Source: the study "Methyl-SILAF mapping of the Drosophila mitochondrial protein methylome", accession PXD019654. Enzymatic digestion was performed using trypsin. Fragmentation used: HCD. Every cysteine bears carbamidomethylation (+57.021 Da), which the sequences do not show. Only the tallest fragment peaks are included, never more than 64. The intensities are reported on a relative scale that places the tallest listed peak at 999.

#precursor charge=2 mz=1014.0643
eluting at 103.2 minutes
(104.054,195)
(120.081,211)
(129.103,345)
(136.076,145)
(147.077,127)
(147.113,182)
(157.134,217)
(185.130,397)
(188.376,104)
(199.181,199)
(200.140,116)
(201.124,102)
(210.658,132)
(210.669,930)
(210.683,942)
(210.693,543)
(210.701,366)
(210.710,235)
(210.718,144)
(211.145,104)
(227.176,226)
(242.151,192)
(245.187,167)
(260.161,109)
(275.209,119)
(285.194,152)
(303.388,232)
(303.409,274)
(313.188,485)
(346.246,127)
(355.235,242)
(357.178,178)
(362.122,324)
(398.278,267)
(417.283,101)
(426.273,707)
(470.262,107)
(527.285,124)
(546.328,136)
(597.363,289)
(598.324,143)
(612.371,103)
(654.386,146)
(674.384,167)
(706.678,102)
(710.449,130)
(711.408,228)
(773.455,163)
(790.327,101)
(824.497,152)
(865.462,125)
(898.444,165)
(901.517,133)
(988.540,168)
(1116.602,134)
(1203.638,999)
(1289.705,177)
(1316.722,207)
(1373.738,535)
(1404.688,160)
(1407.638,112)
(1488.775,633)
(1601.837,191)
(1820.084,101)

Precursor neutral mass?
The m/z less the proton mass (1.00728), all multiplied by 2, is 2026.114 Da.

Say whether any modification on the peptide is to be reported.
No, there is none to report.

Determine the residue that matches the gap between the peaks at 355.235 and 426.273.
The interval measures 71.038 and matches alanine (A), residue mass 71.037.

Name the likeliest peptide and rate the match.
{"ALLGAIDGISQSQVQEAAKK": "99%"}

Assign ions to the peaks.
{"y1-H2O": 129.103, "y1": 147.113, "a2": 157.134, "b2": 185.130, "int LGA": 242.151, "y2": 275.209, "y3": 346.246, "b4": 355.235, "int VQE": 357.178, "a5": 398.278, "y4": 417.283, "b5": 426.273, "y5": 546.328, "b7": 654.386, "y6": 674.384, "b8": 711.408, "y7": 773.455, "b9": 824.497, "y17++": 865.462, "y8": 901.517, "y9": 988.540, "y10": 1116.602, "y11": 1203.638, "y12": 1316.722, "y13": 1373.738, "y14": 1488.775}

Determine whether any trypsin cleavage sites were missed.
1 in total, after K19.

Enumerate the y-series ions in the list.
y1, y2, y3, y4, y5, y6, y7, y8, y9, y10, y11, y12, y13, y14 and y17.

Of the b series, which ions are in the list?
b2, b4, b5, b7, b8 and b9.

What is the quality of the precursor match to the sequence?
The m/z should be 1014.0602 in theory, so the error is +4.0 ppm.